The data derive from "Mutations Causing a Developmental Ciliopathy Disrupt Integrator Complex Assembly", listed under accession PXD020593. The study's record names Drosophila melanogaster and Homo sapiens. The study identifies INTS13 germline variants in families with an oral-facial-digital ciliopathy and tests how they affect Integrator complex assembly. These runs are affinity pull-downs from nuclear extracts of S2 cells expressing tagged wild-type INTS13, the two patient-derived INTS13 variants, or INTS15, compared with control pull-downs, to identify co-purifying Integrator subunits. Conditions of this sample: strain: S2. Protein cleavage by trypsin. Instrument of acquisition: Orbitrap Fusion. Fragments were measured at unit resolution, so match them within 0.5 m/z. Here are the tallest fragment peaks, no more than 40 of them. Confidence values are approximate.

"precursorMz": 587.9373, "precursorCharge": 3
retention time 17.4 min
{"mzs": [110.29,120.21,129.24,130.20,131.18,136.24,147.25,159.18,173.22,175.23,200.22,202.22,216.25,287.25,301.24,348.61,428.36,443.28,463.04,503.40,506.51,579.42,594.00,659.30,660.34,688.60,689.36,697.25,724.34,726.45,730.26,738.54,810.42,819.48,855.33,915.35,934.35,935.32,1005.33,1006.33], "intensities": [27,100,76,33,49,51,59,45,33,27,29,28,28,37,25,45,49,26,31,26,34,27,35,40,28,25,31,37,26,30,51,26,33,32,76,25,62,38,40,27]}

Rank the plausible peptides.
SAQVGDQAAGFASEMHR [0.99]

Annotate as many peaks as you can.
175.23 -> y1 | 659.30 -> y5 | 730.26 -> y6 | 934.35 -> y8 | 1005.33 -> y9 | 503.40 -> y9^2 | 688.60 -> y13^2 | 738.54 -> y14^2 | 159.18 -> b2 | 287.25 -> b3 | 131.18 -> a2 | 110.29 -> H immonium | 120.21 -> F immonium | 935.32 -> y8 isotope | 1006.33 -> y9 isotope